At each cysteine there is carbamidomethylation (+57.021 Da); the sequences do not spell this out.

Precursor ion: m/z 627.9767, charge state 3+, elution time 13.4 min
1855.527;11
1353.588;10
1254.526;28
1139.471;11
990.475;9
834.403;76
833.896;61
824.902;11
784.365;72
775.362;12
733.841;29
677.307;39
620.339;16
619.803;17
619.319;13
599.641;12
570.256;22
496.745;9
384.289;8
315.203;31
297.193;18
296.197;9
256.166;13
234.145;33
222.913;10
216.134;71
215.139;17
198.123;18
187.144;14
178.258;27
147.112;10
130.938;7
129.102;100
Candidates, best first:
1. SKVTLVDSSCKDQAESK [confident]
Modifications: only the fixed ones | Chemical formula: C76H132N22O31S | Monoisotopic mass: 1880.9150 Da | Share of listed intensity explained: 81% | From protein: Melanoma-associated antigen B4 (Mageb4, A2A9R3)
Fragment ions: 129.10 is y1-H2O; 147.11 is y1; 187.14 is int TL-CO; 198.12 is b2-H2O; 215.14 is int TL; 216.13 is b2; 234.15 is y2; 256.17 is b5-H2O^2; 297.19 is b3-H2O; 315.20 is b3; 570.26 is y10^2; 677.31 is y6; 733.84 is y13^2; 775.36 is y14-H2O^2; 784.37 is y14^2; 824.90 is b15^2; 833.90 is y15^2; 834.40 is y15^2+i; 1254.53 is y11; 1353.59 is y12

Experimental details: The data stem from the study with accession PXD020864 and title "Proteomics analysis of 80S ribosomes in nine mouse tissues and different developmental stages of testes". Organism: Mus musculus. Sample conditions: material: testis; time: adult; extract: 80S ribosome (monosome) proteins. The digestion used trypsin. MS instrument: Orbitrap Fusion Lumos | fragmentation: HCD.